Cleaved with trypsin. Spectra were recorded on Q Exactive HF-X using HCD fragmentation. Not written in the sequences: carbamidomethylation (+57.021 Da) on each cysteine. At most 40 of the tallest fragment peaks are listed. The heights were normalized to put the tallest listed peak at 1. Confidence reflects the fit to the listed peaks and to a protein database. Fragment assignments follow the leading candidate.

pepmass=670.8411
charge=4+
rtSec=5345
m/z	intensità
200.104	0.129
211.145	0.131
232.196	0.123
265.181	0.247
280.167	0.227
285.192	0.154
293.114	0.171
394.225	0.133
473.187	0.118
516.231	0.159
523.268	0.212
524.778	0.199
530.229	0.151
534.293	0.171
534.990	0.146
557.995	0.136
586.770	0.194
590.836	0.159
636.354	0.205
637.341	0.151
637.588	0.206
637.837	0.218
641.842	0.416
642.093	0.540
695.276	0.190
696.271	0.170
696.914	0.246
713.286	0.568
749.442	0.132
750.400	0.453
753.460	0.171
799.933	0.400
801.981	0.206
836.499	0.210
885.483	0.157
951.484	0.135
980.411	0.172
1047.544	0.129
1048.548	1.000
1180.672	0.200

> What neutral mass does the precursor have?
2679.335 Da, from (m/z − 1.00728) × 4.

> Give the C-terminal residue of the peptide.
Lysine, symbol K.

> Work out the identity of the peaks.
internal PL (211.145), internal VK(+4.03) (232.196), y2 (265.181), y3 (394.225), y4 (523.268), y9²⁺ (524.778), y14³⁺ (534.990), y10²⁺ (590.836), y5 (636.354), b7-H2O (695.276), y12²⁺ (696.914), b7 (713.286), y6 (749.442), y13²⁺ (753.460), y14²⁺ (801.981), y15-H3PO4²⁺ (836.499), y15²⁺ (885.483), y8 (951.484), b10-H3PO4 (980.411), y9 (1048.548), y10 (1180.672)

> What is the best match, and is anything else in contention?
TGSDHTNPTS(+79.97)PLLVK(+4.03)PSDLLEENK(+4.03)
Confidence in the match: secure

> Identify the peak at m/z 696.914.
The peak at m/z 696.914 is assigned to y12²⁺, which represents the last 12 residues (LVKPSDLLEENK), charge 2+.

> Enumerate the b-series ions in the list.
b7.